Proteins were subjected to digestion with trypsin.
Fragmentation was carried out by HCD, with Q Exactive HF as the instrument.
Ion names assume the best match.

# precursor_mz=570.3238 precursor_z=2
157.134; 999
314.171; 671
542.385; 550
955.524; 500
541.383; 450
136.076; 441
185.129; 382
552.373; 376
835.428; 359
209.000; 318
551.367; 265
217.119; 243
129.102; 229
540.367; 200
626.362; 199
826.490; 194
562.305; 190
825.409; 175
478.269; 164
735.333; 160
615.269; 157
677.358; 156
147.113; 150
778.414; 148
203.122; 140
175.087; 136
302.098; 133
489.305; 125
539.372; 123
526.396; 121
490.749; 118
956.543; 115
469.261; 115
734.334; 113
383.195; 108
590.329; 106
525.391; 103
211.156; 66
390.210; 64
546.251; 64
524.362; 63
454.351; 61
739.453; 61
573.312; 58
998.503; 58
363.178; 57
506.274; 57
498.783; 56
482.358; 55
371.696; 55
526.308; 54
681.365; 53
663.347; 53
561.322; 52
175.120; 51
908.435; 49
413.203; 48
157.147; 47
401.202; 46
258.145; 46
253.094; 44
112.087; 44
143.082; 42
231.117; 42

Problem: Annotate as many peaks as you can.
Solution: 157.134 (a2), 314.171 (b3), 955.524 (y8), 185.129 (b2), 129.102 (y1-H2O), 626.362 (y5), 826.490 (y7), 478.269 (y8²⁺), 147.113 (y1), 489.305 (y4), 469.261 (y8-H2O²⁺), 383.195 (b4-H2O), 739.453 (y6), 561.322 (parent-H2O²⁺), 401.202 (b4), 258.145 (y2-NH3)

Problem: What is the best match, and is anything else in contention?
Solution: AIESIHTIQK
Estimated confidence: secure
Could also be: nothing close

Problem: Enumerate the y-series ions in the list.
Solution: y1, y4, y5, y6, y7 and y8.

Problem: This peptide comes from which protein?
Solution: Probable phosphoketolase (BSQ49_05445, A0A3Q8CC37, Liquorilactobacillus hordei), residues 255 to 264.

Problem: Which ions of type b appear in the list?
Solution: b2, b3 and b4.

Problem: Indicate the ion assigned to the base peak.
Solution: The m/z 157.134 peak is a2, meaning the first 2 residues (AI), charge 1+, minus CO.